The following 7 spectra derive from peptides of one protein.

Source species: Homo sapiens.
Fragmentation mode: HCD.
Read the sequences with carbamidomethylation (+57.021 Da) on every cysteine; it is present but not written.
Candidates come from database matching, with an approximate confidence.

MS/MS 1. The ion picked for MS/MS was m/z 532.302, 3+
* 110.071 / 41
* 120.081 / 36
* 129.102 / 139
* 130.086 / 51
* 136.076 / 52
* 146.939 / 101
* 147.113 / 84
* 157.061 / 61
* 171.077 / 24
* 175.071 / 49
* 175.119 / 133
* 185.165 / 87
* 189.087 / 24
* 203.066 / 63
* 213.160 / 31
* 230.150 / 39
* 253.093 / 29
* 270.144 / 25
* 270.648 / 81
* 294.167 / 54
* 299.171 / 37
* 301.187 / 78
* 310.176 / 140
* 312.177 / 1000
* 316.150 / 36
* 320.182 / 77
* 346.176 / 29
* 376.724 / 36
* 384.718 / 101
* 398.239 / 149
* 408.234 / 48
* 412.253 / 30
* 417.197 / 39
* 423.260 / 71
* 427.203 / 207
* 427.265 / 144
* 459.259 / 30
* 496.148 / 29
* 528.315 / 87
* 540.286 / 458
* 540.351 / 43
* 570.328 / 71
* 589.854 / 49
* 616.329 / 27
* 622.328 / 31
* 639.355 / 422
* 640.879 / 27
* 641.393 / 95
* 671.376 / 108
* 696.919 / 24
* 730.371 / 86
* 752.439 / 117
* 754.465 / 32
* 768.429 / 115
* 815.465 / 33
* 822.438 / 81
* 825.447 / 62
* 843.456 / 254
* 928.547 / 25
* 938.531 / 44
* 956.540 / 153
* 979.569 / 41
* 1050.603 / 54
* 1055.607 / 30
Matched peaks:
- y1+ +R, 175.119
- y2+ +H, 312.177
- y3+ +D, 427.203
- y4+ +I, 540.286
- y4++, 270.648
- y5+ +V, 639.355
- y5++, 320.182
- y6+ +L, 752.439
- y6++, 376.724
- y9+ +GGL, 979.569
- y10+ +A, 1050.603
- b6+, 616.329
- b8+ +GG, 730.371
- b9+ +L, 843.456
- b10+ +L, 956.540
- b11+ +V, 1055.607
- y2-H2O+, 294.167
- y5-NH3+, 622.328
- b9-H2O+, 825.447
- b10-H2O+, 938.531
- internal LV-CO, 185.165
- internal LV, 213.160
- internal DH, 253.093
- internal AGGL, 299.171
- immonium H, 110.071
Peptide: ASMVRAGGLLVIDHR (almost certain, 99%)

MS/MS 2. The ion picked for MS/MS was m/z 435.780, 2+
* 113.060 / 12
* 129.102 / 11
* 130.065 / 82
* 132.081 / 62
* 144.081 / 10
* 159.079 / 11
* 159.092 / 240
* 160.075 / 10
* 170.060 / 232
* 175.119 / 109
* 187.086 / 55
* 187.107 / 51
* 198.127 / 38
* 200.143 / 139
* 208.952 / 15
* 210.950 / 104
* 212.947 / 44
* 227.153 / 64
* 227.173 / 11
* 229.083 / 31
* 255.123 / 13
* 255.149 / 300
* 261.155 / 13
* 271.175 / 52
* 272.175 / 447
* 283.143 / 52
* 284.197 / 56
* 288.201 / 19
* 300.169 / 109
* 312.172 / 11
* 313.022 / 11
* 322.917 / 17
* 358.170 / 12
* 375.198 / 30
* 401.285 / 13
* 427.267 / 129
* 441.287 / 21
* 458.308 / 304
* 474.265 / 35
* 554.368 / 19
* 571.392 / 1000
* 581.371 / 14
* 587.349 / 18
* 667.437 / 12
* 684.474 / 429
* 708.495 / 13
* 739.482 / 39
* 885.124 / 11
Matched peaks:
- y1+ +R, 175.119
- y2+ +L, 288.201
- y3+ +L, 401.285
- y4+ +G, 458.308
- y5+ +L, 571.392
- y6+ +L, 684.474
- b2+ +WL, 300.169
- y2-NH3+, 271.175
- y4-NH3+, 441.287
- y5-NH3+, 554.368
- a2+, 272.175
- prec-NH3++, 427.267
- internal LL, 227.173
- internal LLG, 284.197
- immonium W, 159.092
Peptide: WLLGLLR (almost certain, 99%)

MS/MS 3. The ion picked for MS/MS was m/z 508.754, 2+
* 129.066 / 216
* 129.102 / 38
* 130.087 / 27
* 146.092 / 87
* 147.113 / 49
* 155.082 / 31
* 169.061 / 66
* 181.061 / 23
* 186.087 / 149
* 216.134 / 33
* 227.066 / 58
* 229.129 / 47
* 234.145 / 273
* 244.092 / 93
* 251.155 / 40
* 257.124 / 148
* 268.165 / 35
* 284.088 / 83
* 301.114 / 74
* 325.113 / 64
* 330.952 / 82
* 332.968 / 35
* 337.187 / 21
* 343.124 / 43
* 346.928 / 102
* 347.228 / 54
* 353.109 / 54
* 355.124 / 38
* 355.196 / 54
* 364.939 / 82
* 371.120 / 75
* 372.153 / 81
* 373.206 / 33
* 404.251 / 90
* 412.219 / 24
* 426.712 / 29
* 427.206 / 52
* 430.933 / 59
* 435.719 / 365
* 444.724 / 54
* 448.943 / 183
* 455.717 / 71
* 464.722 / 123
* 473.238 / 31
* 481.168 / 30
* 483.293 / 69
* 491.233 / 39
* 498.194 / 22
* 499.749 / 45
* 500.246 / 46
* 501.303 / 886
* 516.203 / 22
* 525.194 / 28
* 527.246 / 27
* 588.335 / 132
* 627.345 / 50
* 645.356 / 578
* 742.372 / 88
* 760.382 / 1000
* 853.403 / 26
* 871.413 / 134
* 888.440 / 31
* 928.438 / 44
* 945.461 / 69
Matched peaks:
- y1+ +K, 147.113
- y2+ +S, 234.145
- y3+ +L, 347.228
- y4+ +G, 404.251
- y5+ +P, 501.303
- y5++, 251.155
- y6+ +S, 588.335
- y7+ +G, 645.356
- y8+ +D, 760.382
- y9+ +Q, 888.440
- y9++, 444.724
- y10+ +G, 945.461
- y10++, 473.238
- b2+ +AG, 129.066
- b3+ +Q, 257.124
- b4+ +D, 372.153
- b6+ +GS, 516.203
- y1-H2O+, 129.102
- y1-NH3+, 130.087
- y2-H2O+, 216.134
- y5-H2O+, 483.293
- y7-H2O+, 627.345
- y8-H2O+, 742.372
- y9-NH3+, 871.413
- y9-H2O++, 435.719
- y10-NH3+, 928.438
- y10-NH3++, 464.722
- b4-NH3+, 355.124
- b6-H2O+, 498.194
- a3+, 229.129
- prec-H2O++, 499.749
- internal PG, 155.082
- internal GQ, 186.087
- internal QD, 244.092
- internal PGL, 268.165
- internal GQD, 301.114
- internal SPGL, 355.196
- prec-H2O++ 13C, 500.246
Peptide: AGQDGSPGLSK (almost certain, 99%)

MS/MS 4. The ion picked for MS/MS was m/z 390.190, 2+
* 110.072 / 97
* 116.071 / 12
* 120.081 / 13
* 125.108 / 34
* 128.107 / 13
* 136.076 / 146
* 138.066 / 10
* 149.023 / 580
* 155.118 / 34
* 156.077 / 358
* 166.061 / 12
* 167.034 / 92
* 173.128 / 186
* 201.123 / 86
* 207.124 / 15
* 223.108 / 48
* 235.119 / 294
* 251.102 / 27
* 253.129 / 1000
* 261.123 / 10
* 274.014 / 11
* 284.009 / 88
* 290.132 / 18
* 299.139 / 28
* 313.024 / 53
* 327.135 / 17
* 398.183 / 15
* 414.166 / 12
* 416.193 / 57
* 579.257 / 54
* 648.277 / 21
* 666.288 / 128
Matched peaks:
- y1+ +H, 156.077
- y2+ +P, 253.129
- y3+ +Y, 416.193
- y4+ +Y, 579.257
- y4++, 290.132
- y5+ +S, 666.288
- b2+ +LS, 201.123
- y1-H2O+, 138.066
- y2-H2O+, 235.119
- y3-H2O+, 398.183
- y5-H2O+, 648.277
- a2+, 173.128
- internal SY-CO, 223.108
- internal SY, 251.102
- internal YP, 261.123
- internal YY-CO, 299.139
- internal YY, 327.135
- internal SYY, 414.166
- immonium H, 110.072
- immonium Y, 136.076
Peptide: LSYYPH (almost certain, 99%)

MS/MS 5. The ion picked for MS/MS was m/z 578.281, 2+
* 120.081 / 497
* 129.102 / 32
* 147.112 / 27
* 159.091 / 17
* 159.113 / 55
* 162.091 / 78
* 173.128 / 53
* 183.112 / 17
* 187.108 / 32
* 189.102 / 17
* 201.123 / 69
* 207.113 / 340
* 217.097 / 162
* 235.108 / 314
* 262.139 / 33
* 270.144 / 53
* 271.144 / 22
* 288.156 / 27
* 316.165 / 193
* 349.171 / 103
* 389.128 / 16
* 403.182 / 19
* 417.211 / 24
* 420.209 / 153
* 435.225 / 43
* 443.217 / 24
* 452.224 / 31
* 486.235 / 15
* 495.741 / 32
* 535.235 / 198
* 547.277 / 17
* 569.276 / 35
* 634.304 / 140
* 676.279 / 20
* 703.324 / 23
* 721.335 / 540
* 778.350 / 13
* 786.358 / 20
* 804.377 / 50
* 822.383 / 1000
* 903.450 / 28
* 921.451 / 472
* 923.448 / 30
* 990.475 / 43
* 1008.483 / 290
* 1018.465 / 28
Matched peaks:
- y1+ +K, 147.112
- y2+ +D, 262.139
- y3+ +S, 349.171
- y4+ +A, 420.209
- y5+ +D, 535.235
- y6+ +V, 634.304
- y7+ +S, 721.335
- y8+ +T, 822.383
- y9+ +V, 921.451
- y10+ +S, 1008.483
- b2+ +FS, 235.108
- b4+ +VT, 435.225
- y1-H2O+, 129.102
- y4-NH3+, 403.182
- y7-H2O+, 703.324
- y8-H2O+, 804.377
- y9-H2O++, 452.224
- y10-H2O+, 990.475
- y10-H2O++, 495.741
- b2-H2O+, 217.097
- b3-H2O+, 316.165
- b4-H2O+, 417.211
- a2+, 207.113
- prec-H2O++, 569.276
- internal SV-CO, 159.113
- internal VT-CO, 173.128
- internal VT-H2O, 183.112
- internal SV, 187.108
- internal VT, 201.123
- internal SVT-H2O, 270.144
- internal SVT, 288.156
- internal DASD, 389.128
- immonium F, 120.081
Peptide: FSVTSVDASDK (almost certain, 99%)

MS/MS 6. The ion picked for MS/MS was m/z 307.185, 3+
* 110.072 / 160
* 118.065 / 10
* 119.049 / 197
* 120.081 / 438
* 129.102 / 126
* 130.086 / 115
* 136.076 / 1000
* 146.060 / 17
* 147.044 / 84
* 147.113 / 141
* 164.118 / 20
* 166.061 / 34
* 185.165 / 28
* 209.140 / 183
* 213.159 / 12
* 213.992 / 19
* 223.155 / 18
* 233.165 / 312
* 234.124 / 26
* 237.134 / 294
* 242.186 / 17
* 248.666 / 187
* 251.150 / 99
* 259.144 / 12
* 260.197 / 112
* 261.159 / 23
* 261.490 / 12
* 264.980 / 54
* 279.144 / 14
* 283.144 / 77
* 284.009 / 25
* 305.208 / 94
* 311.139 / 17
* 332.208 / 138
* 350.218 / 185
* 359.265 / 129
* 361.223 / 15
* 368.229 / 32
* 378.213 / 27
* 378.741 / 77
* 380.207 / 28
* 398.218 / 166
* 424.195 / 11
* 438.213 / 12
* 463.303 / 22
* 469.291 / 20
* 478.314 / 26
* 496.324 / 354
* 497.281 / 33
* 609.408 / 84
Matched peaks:
- y1+ +K, 147.113
- y2+ +L, 260.197
- y3+ +V, 359.265
- y4+ +H, 496.324
- y4++, 248.666
- y5+ +I, 609.408
- y5++, 305.208
- y6++ +F, 378.741
- b2+ +YF, 311.139
- y1-H2O+, 129.102
- y1-NH3+, 130.086
- y2-H2O+, 242.186
- y4-H2O+, 478.314
- b6-H2O++, 378.213
- a2+, 283.144
- internal VL-CO, 185.165
- internal HV-CO, 209.140
- internal VL, 213.159
- internal IH-CO, 223.155
- internal FI-CO, 233.165
- internal HV, 237.134
- internal IH, 251.150
- internal FI, 261.159
- internal IHV, 350.218
- internal FIH, 398.218
- internal IHVL, 463.303
- immonium H, 110.072
- immonium F, 120.081
- immonium Y, 136.076
Peptide: YFIHVLK (almost certain, 99%)

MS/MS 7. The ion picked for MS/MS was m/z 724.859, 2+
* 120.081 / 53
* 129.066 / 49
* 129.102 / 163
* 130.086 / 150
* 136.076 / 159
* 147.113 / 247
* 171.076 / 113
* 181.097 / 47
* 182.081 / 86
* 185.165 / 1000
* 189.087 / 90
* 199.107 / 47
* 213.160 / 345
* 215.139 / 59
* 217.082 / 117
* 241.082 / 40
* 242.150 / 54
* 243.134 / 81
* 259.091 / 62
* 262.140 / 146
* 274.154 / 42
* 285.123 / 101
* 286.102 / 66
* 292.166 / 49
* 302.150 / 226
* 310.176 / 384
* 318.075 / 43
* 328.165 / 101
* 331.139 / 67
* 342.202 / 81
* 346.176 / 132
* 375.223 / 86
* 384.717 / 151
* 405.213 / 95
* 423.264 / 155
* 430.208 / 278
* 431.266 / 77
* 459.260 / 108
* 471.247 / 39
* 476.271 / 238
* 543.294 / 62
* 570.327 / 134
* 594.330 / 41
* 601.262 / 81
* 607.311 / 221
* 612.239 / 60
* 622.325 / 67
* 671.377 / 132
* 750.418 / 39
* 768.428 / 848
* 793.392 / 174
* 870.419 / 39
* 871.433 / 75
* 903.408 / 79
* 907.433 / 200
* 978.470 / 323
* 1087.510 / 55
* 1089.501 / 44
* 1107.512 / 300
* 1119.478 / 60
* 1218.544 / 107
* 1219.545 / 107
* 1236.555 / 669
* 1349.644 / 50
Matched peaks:
- y1+ +K, 147.113
- y2+ +D, 262.140
- y3+ +L, 375.223
- y4+ +T, 476.271
- y5+ +M, 607.311
- y6+ +W, 793.392
- y7+ +N, 907.433
- y8+ +A, 978.470
- y9+ +E, 1107.512
- y10+ +E, 1236.555
- y11+ +I, 1349.644
- b2+ +VI, 213.160
- b3+ +E, 342.202
- b4+ +E, 471.247
- y1-H2O+, 129.102
- y1-NH3+, 130.086
- y9-H2O+, 1089.501
- y10-H2O+, 1218.544
- a2+, 185.165
- internal TL, 215.139
- internal EE-H2O, 241.082
- internal IE, 243.134
- internal EE, 259.091
- y10-H2O+ 13C, 1219.545
Peptide: VIEEANWMTLDK (almost certain, 99%)

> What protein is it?
Glycine N-methyltransferase (GNMT, Q14749).

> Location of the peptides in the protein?
WLLGLLR (48-54), FSVTSVDASDK (80-90), VIEEANWMTLDK (112-123), ASMVRAGGLLVIDHR (164-178), AGQDGSPGLSK (230-240), LSYYPH (243-248), YFIHVLK (286-292).

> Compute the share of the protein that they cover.
Covered: 69 of 295 residues = 23%.